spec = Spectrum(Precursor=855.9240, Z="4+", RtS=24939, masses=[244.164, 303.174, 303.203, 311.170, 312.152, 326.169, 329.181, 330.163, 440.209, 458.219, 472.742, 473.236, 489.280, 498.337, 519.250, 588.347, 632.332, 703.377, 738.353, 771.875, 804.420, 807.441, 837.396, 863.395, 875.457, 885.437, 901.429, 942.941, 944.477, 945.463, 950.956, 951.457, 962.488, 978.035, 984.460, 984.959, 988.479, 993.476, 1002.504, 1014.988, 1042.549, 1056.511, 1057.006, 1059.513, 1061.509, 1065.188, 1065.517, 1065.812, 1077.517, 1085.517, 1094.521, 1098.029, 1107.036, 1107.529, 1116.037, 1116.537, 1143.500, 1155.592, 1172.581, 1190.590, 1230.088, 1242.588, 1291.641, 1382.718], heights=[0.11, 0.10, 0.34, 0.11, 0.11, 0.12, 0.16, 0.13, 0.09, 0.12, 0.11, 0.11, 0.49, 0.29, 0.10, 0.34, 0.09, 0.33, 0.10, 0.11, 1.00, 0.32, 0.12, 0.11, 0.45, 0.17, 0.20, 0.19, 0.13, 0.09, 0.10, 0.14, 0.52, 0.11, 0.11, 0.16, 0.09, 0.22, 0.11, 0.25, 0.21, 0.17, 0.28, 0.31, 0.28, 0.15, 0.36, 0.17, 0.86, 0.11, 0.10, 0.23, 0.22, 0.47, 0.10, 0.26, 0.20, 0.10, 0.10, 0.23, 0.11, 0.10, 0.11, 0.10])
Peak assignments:
y_3	303.20
b_3-H2O	311.17
b_3-NH3	312.15
b_3	329.18
TEV internal	330.16
b_4-H2O	440.21
b_4	458.22
y_9-H2O(2+)	472.74
y_9-NH3(2+)	473.24
y_4	489.28
y_5	588.35
y_6	703.38
y_7	804.42
y_8	875.46
b_15(2+)	885.44
y_9-H2O	944.48
y_9-NH3	945.46
b_16(2+)	950.96
b_16(2+) M+1	951.46
y_9	962.49
y_26(3+)	988.48
b_17(2+)	1014.99
b_18-H2O(2+)	1056.51
b_18-NH3(2+)	1057.01
y_10-H2O	1059.51
y_28(3+)	1065.19
b_18(2+)	1065.52
y_10	1077.52
b_19-H2O(2+)	1107.04
b_19-NH3(2+)	1107.53
b_19(2+)	1116.04
b_19(2+) M+1	1116.54
b_20(2+)	1172.58
y_11	1190.59
b_21(2+)	1230.09
y_12	1291.64
b_12	1382.72
Peptide candidates:
1) NLTEVLADREQISHYMQTTLDSATDVWGVK (0.99)
Modified residues: none
Chemical formula: C148H234N40O51S
Calculated mass: 3419.6667 Da
Precursor error: +0.0 ppm
Intensity explained: 69%
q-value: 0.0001
Source protein: Band 7 domain-containing protein (TRIADDRAFT_63487, B3RKW0)
Position in protein: 163-192
Precursor neutral mass: 3419.667 Da
Order not shown by the fragments: N1-L2, V5-I12, S13-Y15, G28-K30

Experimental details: Sample: Trichoplax sp. H2. The sample: material: whole animals. The digestion used trypsin. For these measurements the instrument was Q Exactive and fragmentation was done by HCD.